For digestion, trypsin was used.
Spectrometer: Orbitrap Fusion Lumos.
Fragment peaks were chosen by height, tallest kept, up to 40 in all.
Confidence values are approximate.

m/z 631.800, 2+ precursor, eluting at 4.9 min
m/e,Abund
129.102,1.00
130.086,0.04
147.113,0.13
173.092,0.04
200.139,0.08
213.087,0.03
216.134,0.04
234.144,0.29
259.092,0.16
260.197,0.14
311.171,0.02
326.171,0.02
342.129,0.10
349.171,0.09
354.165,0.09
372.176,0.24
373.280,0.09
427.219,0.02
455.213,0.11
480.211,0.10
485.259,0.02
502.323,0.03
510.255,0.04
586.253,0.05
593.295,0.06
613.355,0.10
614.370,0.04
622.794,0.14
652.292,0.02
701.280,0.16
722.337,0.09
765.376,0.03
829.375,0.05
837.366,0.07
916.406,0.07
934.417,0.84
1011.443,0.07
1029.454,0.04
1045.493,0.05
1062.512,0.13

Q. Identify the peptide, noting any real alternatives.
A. EAKPDELMDSK [95%]

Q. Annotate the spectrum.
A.
- y1, 147.113
- y2, 234.144
- y3, 349.171
- y4, 480.211
- y5, 593.295
- y6, 722.337
- y7, 837.366
- y8, 934.417
- y9, 1062.512
- b9, 1029.454
- y1-H2O, 129.102
- y1-NH3, 130.086
- y2-H2O, 216.134
- y8-H2O, 916.406
- y9-NH3, 1045.493
- b3-H2O, 311.171
- b6-H2O, 652.292
- b7-H2O, 765.376
- b9-H2O, 1011.443
- a2, 173.092
- p-H2O^2, 622.794
- internal-AK, 200.139
- internal-PD, 213.087
- internal-PDE, 342.129
- internal-PDEL, 455.213
- internal-PDELM, 586.253
- internal-PDELMD, 701.280